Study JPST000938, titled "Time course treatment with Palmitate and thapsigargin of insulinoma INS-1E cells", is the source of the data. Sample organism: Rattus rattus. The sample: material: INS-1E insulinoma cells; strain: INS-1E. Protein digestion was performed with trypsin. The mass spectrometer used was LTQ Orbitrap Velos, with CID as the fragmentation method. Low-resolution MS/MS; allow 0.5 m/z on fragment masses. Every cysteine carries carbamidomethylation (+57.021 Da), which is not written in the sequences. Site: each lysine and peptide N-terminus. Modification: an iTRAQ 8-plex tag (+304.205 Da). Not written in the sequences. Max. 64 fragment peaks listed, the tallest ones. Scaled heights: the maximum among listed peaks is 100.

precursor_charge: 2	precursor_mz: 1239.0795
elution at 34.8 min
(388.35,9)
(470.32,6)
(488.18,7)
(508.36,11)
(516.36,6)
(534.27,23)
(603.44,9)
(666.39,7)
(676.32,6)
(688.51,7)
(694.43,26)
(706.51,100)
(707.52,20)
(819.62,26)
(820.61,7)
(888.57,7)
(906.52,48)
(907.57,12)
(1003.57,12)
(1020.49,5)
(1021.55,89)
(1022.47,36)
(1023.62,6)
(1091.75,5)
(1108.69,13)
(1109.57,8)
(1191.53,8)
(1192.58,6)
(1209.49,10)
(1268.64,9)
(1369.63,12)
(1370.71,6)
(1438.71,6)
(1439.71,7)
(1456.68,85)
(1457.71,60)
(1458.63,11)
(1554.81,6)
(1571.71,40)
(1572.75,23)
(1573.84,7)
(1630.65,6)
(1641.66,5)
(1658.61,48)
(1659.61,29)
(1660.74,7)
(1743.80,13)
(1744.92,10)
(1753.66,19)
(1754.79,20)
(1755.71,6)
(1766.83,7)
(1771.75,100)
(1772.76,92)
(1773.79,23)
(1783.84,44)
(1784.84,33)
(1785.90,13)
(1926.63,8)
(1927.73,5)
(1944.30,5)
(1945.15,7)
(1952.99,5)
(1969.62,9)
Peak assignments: 508.36 is y2, 706.51 is y4, 819.62 is y5, 1108.69 is y7, 1268.64 is y8, 1456.68 is y10, 1571.71 is y11, 1783.84 is y13, 534.27 is b2, 694.43 is b3, 906.52 is b5, 1021.55 is b6, 1209.49 is b8, 1369.63 is b9, 1658.61 is b11, 1771.75 is b12, 688.51 is y4-H2O, 1438.71 is y10-H2O, 1439.71 is y10-NH3, 1554.81 is y11-NH3, 1766.83 is y13-NH3, 516.36 is b2-H2O, 676.32 is b3-H2O, 888.57 is b5-H2O, 1003.57 is b6-H2O, 1191.53 is b8-H2O, 1641.66 is b11-NH3, 1753.66 is b12-H2O, 1952.99 is b14-NH3, 666.39 is a3, 1630.65 is a11, 1743.80 is a12, 707.52 is y4 13C, 820.61 is y5 13C, 907.57 is b5 13C, 1022.47 is b6 13C, 1109.57 is y7 13C, 1370.71 is b9 13C, 1457.71 is y10 13C, 1572.75 is y11 13C, 1659.61 is b11 13C, 1772.76 is b12 13C, 1784.84 is y13 13C
Hits: {"TQCPDDSTCCELPTGK": 0.99}
Modifications: only the fixed ones; Molecular formula: C86[13C]14H165N27[15N]2O37S3; Cleavages seen: 9 of 15; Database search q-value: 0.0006; Observed mass: 2476.144 Da; Residues whose order the peaks leave open: T1-Q2, P4-D5, S7-T8, C10-E11, P13-T14, G15-K16